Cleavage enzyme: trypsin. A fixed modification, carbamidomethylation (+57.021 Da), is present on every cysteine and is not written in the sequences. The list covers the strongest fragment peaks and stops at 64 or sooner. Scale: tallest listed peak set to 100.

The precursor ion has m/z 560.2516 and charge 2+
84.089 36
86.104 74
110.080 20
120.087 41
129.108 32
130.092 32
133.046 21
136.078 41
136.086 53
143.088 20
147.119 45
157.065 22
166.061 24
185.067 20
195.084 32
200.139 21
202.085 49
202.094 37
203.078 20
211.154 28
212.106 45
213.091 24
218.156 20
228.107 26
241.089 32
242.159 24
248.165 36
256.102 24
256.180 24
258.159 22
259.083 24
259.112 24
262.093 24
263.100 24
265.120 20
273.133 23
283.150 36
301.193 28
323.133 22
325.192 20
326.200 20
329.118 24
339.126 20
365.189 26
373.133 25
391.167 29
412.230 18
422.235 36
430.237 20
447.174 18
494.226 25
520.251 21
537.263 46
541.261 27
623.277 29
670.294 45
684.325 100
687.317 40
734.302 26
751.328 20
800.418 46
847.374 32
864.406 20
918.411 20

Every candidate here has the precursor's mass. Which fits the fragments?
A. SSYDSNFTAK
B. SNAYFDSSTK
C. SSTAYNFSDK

(B)

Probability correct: 99%
Matched peaks: y1 (147.12); y2 (248.17); y4 (422.24); y5 (537.26); y6 (684.33); y7 (847.37); y8 (918.41); b2 (202.09); b3 (273.13); y1-NH3 (130.09); y5-NH3 (520.25); b3-NH3 (256.10); imm Y (136.08)